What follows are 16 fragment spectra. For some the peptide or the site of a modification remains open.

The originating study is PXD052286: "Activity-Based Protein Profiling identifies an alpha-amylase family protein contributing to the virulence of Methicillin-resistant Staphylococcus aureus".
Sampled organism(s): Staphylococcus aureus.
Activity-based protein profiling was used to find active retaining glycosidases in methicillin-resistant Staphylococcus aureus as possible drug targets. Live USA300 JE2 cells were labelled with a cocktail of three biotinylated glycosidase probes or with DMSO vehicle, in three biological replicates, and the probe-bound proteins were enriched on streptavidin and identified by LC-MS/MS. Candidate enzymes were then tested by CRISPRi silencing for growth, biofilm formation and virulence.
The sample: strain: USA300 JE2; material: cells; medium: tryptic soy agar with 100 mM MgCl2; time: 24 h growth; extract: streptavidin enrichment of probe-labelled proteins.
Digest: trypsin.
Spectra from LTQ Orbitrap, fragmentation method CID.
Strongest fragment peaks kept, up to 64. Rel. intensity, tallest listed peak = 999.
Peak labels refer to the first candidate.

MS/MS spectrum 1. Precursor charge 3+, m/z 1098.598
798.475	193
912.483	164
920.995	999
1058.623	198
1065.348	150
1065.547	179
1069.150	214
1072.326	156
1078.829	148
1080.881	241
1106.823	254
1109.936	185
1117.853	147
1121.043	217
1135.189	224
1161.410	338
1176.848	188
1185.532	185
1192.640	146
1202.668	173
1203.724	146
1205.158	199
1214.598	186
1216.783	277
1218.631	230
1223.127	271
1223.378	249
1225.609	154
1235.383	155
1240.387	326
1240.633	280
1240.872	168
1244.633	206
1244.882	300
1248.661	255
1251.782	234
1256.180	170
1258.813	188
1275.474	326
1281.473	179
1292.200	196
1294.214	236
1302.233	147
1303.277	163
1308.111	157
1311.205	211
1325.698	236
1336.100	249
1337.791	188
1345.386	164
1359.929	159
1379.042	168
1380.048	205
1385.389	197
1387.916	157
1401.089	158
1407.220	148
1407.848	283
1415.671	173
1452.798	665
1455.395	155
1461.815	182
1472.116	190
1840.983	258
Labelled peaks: y(7) = 798.475, y(9) = 1058.623, y(18) = 1840.983, y(18)++ = 920.995, b(11) = 1192.640, b(13) = 1452.798, y(18)-NH3++ = 912.483
Assignment: YHQVGQGPVLIFIPGANGTGDIFLPLAEQLK at M+1 [0.30]; YHQVGQGPVLIFIPGAN[Deamidated]GTGNIFLPLAEQLK at M+1 [0.25]

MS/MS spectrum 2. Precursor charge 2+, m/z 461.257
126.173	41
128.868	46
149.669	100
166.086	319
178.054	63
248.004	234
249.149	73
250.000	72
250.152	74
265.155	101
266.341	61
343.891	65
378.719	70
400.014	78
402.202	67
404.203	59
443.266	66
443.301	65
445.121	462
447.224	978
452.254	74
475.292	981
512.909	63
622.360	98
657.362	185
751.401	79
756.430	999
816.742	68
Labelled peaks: y(1) = 166.086, y(2) = 265.155, y(4) = 475.292, y(5) = 622.360, y(6) = 751.401, b(4) = 447.224, b(6) = 657.362, b(7) = 756.430, prec-H2O++ = 452.254
Assignment: GLEFPIVF [0.99]
Backbone bonds with an ion: 5 of 7
Peptide ends: one end was not made by the enzyme

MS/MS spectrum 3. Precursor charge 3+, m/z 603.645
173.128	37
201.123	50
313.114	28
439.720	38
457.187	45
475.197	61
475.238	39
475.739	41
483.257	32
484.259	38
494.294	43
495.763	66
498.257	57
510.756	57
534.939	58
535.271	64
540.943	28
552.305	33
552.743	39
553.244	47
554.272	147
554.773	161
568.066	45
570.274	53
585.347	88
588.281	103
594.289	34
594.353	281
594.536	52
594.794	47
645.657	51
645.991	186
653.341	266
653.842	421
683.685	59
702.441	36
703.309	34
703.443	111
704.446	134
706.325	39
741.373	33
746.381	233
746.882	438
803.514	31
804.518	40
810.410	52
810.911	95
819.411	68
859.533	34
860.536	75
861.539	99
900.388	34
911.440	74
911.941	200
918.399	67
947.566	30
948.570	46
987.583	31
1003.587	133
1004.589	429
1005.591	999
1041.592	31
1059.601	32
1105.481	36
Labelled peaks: none
Assignment: no reliable match

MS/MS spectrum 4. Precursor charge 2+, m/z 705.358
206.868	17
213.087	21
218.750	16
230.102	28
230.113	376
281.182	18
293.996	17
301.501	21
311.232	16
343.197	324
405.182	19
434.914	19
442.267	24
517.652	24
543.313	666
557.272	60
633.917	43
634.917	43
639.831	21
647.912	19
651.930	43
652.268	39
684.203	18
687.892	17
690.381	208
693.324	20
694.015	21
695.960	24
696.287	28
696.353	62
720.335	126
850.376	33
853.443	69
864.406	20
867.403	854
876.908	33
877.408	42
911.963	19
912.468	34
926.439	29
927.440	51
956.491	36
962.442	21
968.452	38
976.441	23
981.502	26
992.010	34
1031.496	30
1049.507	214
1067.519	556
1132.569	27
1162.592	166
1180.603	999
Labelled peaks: y(2) = 230.113, y(3) = 343.197, y(4) = 442.267, y(5) = 543.313, y(6) = 690.381, y(7) = 853.443, y(8) = 981.502, b(4) = 557.272, b(5) = 720.335, b(6) = 867.403, b(7) = 968.452, b(8) = 1067.519, b(9) = 1180.603, y(2)-NH3 = 213.087, b(6)-NH3 = 850.376, b(8)-H2O = 1049.507, b(9)-H2O = 1162.592, prec-H2O++ = 696.353
Assignment: EIWQYFTVLPN [0.99]
Backbone bonds with an ion: 7 of 10
Peptide ends: one end was not made by the enzyme

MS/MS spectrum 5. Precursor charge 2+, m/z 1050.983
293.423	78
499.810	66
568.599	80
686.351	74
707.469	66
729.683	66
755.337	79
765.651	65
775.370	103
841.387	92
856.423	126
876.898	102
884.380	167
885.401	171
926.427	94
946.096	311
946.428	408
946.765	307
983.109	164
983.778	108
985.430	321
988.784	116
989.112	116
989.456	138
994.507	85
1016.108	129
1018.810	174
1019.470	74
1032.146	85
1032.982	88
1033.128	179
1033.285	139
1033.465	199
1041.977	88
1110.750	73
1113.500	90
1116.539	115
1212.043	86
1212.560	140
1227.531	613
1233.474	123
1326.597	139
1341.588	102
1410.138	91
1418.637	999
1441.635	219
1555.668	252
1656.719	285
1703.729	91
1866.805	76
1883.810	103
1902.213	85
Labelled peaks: y(6) = 755.337, y(7) = 884.380, y(8) = 985.430, y(9) = 1113.500, y(10) = 1227.531, y(11) = 1326.597, y(12) = 1441.635, y(13) = 1555.668, y(14) = 1656.719, y(15)++ = 885.401, b(7) = 775.370, b(10) = 1116.539, b(16) = 1883.810, y(15)-NH3++ = 876.898, y(16)-NH3++ = 926.427, b(8)-H2O = 856.423, b(15)-NH3 = 1703.729, b(16)-NH3 = 1866.805, prec-H2O++ = 1041.977
Assignment: MTVLTNDVNQTEQDMYAK [0.99]
Backbone bonds with an ion: 11 of 17
Peptide ends: one end was not made by the enzyme

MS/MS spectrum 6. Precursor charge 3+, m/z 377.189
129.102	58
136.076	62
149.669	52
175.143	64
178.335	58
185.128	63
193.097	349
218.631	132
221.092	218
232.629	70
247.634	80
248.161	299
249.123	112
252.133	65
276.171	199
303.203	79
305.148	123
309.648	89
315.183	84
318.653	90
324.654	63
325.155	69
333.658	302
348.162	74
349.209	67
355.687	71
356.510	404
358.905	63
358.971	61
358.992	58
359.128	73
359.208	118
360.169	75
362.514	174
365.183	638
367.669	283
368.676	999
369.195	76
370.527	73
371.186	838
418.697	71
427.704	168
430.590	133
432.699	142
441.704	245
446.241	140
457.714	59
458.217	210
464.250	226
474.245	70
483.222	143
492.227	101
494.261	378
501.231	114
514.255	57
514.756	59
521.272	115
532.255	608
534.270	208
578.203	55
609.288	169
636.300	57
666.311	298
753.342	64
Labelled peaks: y(2) = 248.161, y(4) = 494.261, y(4)++ = 247.634, y(5) = 609.288, y(5)++ = 305.148, y(6) = 666.311, y(6)++ = 333.658, y(7) = 753.342, y(9)++ = 501.231, b(2) = 276.171, b(4) = 464.250, b(4)++ = 232.629, b(5) = 521.272, b(6) = 636.300, b(6)++ = 318.653, b(8)++ = 441.704, b(9)++ = 492.227, y(1)-H2O = 129.102, y(6)-H2O++ = 324.654, y(8)-H2O++ = 418.697, b(3)-H2O = 359.208, b(4)-H2O = 446.241, b(5)-H2O++ = 252.133, b(6)-H2O++ = 309.648, b(8)-H2O++ = 432.699, b(9)-H2O++ = 483.222, prec-H2O+++ = 371.186, internal-FT = 249.123, Y immonium = 136.076
Assignment: KFTSGDYT[Dehydrated]TK [0.70]

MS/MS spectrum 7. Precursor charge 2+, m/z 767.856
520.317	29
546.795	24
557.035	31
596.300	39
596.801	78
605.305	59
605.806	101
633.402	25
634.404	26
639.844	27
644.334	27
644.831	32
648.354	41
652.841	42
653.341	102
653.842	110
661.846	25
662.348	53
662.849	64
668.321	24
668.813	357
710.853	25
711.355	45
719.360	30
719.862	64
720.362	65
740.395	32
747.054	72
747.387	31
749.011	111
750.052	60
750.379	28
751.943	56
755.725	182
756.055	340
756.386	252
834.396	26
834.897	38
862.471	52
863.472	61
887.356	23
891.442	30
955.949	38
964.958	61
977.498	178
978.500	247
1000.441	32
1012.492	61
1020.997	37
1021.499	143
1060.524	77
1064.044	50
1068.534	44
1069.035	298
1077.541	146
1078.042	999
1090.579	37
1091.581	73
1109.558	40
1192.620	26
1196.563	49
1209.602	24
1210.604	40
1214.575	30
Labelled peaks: y(6) = 648.354, b(8) = 887.356, b(9) = 1000.441, b(11) = 1214.575, b(11)-H2O = 1196.563
Assignment: DSEHTMSVLTITSN [0.55]

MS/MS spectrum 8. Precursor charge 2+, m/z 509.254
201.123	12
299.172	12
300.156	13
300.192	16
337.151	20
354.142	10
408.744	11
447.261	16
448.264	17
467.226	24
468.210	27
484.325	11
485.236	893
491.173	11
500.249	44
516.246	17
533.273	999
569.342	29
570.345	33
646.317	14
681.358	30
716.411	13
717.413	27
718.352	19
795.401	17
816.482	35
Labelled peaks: y(3) = 337.151, y(5) = 533.273, y(7) = 718.352, b(3) = 300.156, b(5) = 485.236, b(7) = 681.358, b(8) = 795.401, y(5)-NH3 = 516.246, b(5)-H2O = 467.226, b(5)-NH3 = 468.210, prec-H2O++ = 500.249, internal-IGQ = 299.172
Assignment: GEIGQPVNGF [0.80]

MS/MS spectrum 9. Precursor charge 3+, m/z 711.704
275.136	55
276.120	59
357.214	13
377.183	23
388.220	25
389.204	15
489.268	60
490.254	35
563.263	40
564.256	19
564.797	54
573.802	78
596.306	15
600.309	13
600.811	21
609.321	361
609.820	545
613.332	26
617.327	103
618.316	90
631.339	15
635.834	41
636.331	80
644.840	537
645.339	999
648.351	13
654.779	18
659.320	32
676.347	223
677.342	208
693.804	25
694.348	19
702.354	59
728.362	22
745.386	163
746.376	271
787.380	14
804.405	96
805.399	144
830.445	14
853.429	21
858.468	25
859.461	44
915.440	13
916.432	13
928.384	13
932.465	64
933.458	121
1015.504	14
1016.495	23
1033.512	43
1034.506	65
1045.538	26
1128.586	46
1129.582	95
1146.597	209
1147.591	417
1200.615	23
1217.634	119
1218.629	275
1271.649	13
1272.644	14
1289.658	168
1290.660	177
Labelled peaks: y(8) = 928.384, y(18)++ = 932.465
Assignment: VVAGVGVPQITAIYDCATEAR [0.40]

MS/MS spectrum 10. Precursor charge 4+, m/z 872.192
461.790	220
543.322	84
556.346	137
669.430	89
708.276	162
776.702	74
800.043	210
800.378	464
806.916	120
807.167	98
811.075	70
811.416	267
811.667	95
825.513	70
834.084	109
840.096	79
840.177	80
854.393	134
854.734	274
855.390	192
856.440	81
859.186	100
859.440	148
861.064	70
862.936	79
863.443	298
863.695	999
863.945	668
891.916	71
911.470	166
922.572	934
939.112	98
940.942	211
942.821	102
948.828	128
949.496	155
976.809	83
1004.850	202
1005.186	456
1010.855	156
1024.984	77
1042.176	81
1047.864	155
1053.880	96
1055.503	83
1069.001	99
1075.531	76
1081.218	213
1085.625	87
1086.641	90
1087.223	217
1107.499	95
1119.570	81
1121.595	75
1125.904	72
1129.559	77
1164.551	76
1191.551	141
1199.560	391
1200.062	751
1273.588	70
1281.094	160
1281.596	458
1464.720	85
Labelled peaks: y(5) = 556.346, y(6) = 669.430, y(8) = 825.513, y(9) = 922.572, y(9)++ = 461.790, y(10)++ = 543.322, b(8) = 855.390, b(21)++ = 1107.499, b(23)++ = 1199.560, b(24)++ = 1281.094, b(23)++ isotope = 1200.062, b(24)++ isotope = 1281.596
Assignment: MFSPSPAHFGAEPNSNTNVIDLAYPGVLPVVNK at M+3 [0.60]

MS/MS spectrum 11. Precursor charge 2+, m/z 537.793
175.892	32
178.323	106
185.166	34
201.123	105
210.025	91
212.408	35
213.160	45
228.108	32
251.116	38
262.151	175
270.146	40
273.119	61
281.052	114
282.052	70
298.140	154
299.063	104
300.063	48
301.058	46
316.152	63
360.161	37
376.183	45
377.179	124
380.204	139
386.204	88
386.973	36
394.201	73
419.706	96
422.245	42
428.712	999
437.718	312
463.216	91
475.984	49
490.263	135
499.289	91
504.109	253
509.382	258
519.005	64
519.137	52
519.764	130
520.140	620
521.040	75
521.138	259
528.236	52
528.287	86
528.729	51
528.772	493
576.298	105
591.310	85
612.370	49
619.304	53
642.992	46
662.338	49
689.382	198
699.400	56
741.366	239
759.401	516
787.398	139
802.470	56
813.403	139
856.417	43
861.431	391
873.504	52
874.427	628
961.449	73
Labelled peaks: y(3) = 376.183, y(4) = 463.216, y(5) = 576.298, y(6) = 689.382, y(7) = 802.470, y(8) = 873.504, b(3) = 273.119, b(4) = 386.204, b(5) = 499.289, b(6) = 612.370, b(7) = 699.400
Assignment: SNAIILSNN[Deamidated]K [0.50]; SNAIILSN[Deamidated]NK [0.25]
Too few site-determining ions to place the modification firmly.

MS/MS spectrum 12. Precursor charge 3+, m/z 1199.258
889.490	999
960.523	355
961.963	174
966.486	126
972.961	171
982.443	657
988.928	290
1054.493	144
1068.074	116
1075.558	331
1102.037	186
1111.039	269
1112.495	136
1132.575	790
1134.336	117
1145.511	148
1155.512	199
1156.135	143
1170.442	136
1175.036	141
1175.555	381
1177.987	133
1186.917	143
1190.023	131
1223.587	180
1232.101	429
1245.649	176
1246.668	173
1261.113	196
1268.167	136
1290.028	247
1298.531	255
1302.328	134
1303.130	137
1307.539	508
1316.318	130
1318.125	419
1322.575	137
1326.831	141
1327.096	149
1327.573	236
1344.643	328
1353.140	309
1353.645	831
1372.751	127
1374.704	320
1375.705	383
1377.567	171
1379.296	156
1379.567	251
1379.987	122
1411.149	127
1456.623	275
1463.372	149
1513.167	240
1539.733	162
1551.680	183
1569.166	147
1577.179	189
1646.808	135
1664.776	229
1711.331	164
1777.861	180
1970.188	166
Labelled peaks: y(7) = 889.490, y(8) = 960.523, y(9) = 1075.558, y(10) = 1132.575, y(11) = 1245.649, y(12) = 1374.704, b(13) = 1551.680, b(14) = 1664.776, b(15) = 1777.861, b(19)++ = 1054.493, b(20)++ = 1111.039, b(21)++ = 1175.555, b(22)++ = 1232.101, b(24)++ = 1318.125, b(25)++ = 1353.645, b(28)++ = 1539.733, b(20)-H2O++ = 1102.037, b(22)-NH3++ = 1223.587, b(25)-H2O++ = 1344.643, y(12) isotope = 1375.705
Assignment: IYSSGEWLTHDFN[Deamidated]IIDTGGIEIGDAPFQTQIR at M+1 [0.80]; IYSSGEWLTHDFNIIDTGGIEIGDAPFQTQIR at M+2 [0.05]
A deamidated peptide is hard to tell from a heavier isotope of the unmodified one.

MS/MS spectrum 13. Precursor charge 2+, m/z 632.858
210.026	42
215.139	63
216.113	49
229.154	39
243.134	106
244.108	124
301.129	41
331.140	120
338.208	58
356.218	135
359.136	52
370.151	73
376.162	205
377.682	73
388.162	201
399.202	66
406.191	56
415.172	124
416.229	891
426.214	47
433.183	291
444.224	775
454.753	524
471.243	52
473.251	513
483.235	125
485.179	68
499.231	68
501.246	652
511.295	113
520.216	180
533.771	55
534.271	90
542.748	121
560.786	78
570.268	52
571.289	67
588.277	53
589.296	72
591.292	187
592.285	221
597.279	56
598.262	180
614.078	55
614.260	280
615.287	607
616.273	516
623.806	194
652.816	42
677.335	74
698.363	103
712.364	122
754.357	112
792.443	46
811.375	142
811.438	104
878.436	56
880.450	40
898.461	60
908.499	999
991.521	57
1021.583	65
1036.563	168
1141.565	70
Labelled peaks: y(5) = 698.363, y(7) = 908.499, y(7)++ = 454.753, y(8) = 1021.583, y(8)++ = 511.295, b(2) = 243.134, b(3) = 356.218, b(3)-H2O = 338.208, a(2) = 215.139
Assignment: EIIPIYNFVR at M+1 [0.40]

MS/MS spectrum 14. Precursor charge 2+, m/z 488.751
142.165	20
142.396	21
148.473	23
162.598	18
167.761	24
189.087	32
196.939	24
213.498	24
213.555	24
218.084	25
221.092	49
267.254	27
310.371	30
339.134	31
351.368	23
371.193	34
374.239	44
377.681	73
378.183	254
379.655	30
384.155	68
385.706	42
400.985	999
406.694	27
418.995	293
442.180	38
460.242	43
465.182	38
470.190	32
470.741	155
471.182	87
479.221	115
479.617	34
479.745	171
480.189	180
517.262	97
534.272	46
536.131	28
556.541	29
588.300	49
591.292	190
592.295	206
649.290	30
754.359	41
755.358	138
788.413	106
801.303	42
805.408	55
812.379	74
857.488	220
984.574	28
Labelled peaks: y(5) = 517.262, y(6) = 588.300, y(8) = 788.413, b(2) = 189.087, b(5) = 460.242, y(8)-H2O++ = 385.706, b(4)-H2O = 371.193, b(9)-H2O = 812.379, prec-H2O++ = 479.745
Assignment: STSLAPGDTK [0.55]

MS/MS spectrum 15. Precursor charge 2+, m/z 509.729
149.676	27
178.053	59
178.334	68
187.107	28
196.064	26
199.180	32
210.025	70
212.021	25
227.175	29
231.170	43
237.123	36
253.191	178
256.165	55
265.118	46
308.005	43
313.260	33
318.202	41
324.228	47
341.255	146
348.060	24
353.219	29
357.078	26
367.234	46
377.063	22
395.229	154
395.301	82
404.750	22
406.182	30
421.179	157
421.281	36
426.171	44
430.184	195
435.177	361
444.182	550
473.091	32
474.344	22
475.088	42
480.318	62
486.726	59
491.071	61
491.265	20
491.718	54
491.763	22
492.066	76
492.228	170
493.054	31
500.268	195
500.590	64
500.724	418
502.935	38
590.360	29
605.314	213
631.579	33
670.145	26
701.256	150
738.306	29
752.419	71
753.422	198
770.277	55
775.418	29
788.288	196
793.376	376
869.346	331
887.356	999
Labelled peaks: none
Assignment: not identified

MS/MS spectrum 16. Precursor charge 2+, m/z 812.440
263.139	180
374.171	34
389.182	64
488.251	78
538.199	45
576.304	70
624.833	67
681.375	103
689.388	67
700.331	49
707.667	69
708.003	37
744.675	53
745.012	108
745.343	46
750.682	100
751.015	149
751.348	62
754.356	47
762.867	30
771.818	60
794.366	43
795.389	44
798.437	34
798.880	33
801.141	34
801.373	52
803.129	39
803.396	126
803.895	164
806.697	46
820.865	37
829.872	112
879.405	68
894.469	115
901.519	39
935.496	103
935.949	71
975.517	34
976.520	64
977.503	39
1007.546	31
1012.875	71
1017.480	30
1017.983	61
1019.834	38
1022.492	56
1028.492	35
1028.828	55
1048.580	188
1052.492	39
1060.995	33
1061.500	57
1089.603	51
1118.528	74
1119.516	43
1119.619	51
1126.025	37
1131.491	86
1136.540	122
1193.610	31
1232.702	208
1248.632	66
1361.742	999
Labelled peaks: y(2) = 263.139, y(5) = 576.304, y(6) = 689.388, b(9) = 935.496, b(10) = 1048.580, b(11) = 1119.619, b(12) = 1232.702, b(13) = 1361.742, b(13)++ = 681.375, y(3)-H2O = 374.171
Assignment: ITHGEINAVIALEPF [0.85]
Backbone bonds with an ion: 5 of 14
Peptide ends: one end was not made by the enzyme